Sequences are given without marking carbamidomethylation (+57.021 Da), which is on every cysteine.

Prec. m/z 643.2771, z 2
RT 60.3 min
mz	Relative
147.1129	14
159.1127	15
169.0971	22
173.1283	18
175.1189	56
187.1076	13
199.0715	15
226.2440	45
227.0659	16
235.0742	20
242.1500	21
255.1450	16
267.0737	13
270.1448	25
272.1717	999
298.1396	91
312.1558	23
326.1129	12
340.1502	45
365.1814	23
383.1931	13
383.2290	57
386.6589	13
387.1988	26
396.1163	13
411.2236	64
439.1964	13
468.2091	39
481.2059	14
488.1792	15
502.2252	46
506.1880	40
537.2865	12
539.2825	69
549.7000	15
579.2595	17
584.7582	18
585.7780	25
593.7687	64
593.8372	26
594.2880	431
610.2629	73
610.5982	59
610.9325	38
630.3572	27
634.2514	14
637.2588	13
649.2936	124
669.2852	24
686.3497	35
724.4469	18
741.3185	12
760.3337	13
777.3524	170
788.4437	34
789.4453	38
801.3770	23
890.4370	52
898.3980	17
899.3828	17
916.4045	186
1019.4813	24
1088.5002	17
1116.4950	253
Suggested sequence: VS(ph)EIQFDDPR (99%)
Modifications: phosphorylation on S2 | Molecular formula: C52H81N14O22P | Calculated mass: 1284.5387 Da | Explained intensity: 67% | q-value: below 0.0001 | Precursor neutral mass: 1284.540 Da | Stretches of unproven order: V1-S2
Peak labels: 169.0971 is b2-H3PO4, 175.1189 is y1, 242.1500 is internal IQ, 255.1450 is y2-NH3, 267.0737 is b2, 272.1717 is y2, 298.1396 is b3-H3PO4, 387.1988 is y3, 396.1163 is b3, 411.2236 is b4-H3PO4, 502.2252 is y4, 506.1880 is internal QFDD, 539.2825 is b5-H3PO4, 594.2880 is p-H3PO4++, 637.2588 is b5, 649.2936 is y5, 686.3497 is b6-H3PO4, 777.3524 is y6, 801.3770 is b7-H3PO4, 890.4370 is y7, 916.4045 is b8-H3PO4, 1019.4813 is y8, 1088.5002 is y9-H3PO4

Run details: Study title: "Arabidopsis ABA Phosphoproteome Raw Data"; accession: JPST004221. The sample material stems from Arabidopsis thaliana. Sample details: strain: Col-0; genotype: wild type; material: root; treatment: abscisic acid (ABA); dose: 50 µM; time: 0 min; extract: phosphopeptide enrichment (HAMMOC). The digesting enzyme was trypsin. MS2 spectra: HCD, acquired on Q Exactive.